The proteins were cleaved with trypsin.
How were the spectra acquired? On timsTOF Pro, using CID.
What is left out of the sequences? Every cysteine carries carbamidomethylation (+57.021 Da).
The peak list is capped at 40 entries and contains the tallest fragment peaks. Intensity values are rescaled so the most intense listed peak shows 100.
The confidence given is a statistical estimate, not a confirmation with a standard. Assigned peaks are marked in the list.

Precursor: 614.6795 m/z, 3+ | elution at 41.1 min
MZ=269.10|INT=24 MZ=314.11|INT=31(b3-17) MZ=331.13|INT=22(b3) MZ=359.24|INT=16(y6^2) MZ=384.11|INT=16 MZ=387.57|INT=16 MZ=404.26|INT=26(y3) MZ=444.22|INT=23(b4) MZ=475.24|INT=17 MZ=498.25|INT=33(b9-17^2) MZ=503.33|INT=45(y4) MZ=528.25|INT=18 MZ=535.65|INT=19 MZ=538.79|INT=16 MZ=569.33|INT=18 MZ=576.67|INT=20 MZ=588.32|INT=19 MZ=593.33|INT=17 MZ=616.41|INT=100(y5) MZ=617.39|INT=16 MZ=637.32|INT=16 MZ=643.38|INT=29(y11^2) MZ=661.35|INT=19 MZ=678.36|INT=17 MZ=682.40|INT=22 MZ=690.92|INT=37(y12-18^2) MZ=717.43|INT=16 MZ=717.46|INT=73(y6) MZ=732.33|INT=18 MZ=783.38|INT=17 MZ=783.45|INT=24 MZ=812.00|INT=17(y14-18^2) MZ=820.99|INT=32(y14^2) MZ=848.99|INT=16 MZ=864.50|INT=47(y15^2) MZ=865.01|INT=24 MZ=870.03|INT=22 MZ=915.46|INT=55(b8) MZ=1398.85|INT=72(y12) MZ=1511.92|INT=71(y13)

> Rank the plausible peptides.
NSELIDKDPLTLVKEK, very strong, 99%

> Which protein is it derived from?
Protein WHAT'S THIS FACTOR 1 homolog, chloroplastic (At4g01037, A0MFS5), residues 387 to 402 (other genes whose proteins hold it: 1).

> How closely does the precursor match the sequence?
The theoretical m/z is 614.6788, which gives an error of +1.1 ppm.

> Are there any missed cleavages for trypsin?
2, on the C-terminal side of K7 and K14.

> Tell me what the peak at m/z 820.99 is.
The ion at m/z 820.99 is y14^2, corresponding to the last 14 residues (ELIDKDPLTLVKEK), charge 2+.